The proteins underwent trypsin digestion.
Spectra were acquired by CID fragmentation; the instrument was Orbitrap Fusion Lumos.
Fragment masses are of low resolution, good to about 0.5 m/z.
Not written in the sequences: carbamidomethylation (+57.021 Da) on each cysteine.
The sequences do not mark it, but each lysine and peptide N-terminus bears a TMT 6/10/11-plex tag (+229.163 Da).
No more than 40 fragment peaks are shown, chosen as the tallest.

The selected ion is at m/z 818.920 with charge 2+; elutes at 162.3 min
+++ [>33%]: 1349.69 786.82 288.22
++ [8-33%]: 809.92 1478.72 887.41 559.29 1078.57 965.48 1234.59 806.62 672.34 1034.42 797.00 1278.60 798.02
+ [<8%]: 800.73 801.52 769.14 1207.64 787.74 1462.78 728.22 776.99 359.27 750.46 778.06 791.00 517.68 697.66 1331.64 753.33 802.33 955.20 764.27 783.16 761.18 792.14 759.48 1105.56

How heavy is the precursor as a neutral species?
1635.825 Da [(m/z − 1.00728) × 2].

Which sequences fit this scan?
EAELSQFAEDIR
Conf.: firm, 99%

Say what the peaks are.
288.22 (y(2)); 359.27 (b(1)); 559.29 (b(3)); 672.34 (b(4)); 750.46 (y(6)); 759.48 (b(5)); 809.92 (precursor-18^2); 887.41 (b(6)); 965.48 (y(8)); 1034.42 (b(7)); 1078.57 (y(9)); 1105.56 (b(8)); 1207.64 (y(10)); 1234.59 (b(9)); 1278.60 (y(11)); 1331.64 (b(10)-18); 1349.69 (b(10)); 1462.78 (b(11))

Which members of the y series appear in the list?
y2, y6, y8, y9, y10 and y11.

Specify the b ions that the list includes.
b1, b3, b4, b5, b6, b7, b8, b9, b10 and b11.

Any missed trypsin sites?
No site was missed.